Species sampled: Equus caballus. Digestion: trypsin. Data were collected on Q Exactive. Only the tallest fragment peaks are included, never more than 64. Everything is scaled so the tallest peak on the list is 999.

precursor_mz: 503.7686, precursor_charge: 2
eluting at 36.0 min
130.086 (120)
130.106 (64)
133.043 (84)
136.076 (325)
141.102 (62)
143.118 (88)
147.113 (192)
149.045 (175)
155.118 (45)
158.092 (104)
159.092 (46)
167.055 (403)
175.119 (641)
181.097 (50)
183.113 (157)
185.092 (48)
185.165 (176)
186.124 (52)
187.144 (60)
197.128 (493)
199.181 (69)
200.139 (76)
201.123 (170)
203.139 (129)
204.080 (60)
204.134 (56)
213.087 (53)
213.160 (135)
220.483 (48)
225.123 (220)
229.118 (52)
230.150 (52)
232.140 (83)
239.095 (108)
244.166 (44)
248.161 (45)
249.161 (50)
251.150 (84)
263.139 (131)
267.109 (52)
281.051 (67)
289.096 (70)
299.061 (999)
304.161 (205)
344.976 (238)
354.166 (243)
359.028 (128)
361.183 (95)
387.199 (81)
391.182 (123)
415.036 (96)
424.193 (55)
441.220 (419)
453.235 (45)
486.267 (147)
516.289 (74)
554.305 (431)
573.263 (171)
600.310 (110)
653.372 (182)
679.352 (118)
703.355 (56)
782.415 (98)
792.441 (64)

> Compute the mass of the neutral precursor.
The m/z less the proton mass (1.00728), all multiplied by 2, is 1005.523 Da.

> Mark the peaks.
175.12 → y1 +R
304.16 → y2 +E
441.22 → y3 +H
554.31 → y4 +L
653.37 → y5 +V
782.42 → y6 +E
225.12 → b2 +(-17.03)-QI
354.17 → b3 +E
453.24 → b4 +V
158.09 → y1-NH3
424.19 → y3-NH3
197.13 → a2

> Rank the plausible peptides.
(-17.03)-QIEVLHER (99%)

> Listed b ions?
b2, b3 and b4.

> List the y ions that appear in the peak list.
y1, y2, y3, y4, y5 and y6.

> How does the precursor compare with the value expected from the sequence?
Calculated m/z 503.7694 implies an error of -1.7 ppm.

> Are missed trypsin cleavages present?
None present.